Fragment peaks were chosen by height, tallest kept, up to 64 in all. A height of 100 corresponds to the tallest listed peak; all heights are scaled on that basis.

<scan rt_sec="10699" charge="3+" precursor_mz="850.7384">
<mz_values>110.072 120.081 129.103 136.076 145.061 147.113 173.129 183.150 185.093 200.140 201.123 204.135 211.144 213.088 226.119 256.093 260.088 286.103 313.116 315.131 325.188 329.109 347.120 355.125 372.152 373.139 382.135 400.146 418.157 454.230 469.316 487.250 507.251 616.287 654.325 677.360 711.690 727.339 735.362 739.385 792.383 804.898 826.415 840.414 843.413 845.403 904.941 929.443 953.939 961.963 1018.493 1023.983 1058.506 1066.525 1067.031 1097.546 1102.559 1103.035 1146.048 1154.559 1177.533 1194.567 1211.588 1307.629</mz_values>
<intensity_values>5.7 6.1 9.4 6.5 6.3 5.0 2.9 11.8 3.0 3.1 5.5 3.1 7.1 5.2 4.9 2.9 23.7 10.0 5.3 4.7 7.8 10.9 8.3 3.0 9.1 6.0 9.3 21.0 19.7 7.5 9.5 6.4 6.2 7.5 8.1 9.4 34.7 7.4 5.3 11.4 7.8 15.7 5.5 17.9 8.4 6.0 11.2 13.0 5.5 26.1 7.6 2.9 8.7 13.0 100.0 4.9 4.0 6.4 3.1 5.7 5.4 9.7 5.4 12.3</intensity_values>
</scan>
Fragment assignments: 507.25 (y5); 677.36 (y7); 792.38 (y8); 929.44 (y9); 1194.57 (y11); 1307.63 (y12); 654.33 (y12(2+)); 739.39 (y14(2+)); 804.90 (y15(2+)); 840.41 (y16(2+)); 904.94 (y17(2+)); 961.96 (y18(2+)); 1018.49 (y19(2+)); 1067.03 (y20(2+)); 1102.56 (y21(2+)); 1146.05 (y22(2+)); 145.06 (b2); 260.09 (b3); 347.12 (b4); 418.16 (b5); 1177.53 (y11-NH3); 1058.51 (y20-NH3(2+)); 329.11 (b4-H2O); 400.15 (b5-H2O); 183.15 (int PL-CO); 211.14 (int PL); 315.13 (int NEA); 325.19 (int PLN); 454.23 (int PLNE); 110.07 (imm H)
Potential peptides: {"SGDSAPLNEAMAVLQHHDAVSGTSR": "99%"}
PTMs: none | Monoisotopic mass: 2549.1929 Da | Mass error: +0.2 ppm | Bonds covered: 16 of 24

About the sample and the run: The sample comes from Homo sapiens. Sample details: material: cell line; strain: OVISE. Ions fragmented via HCD.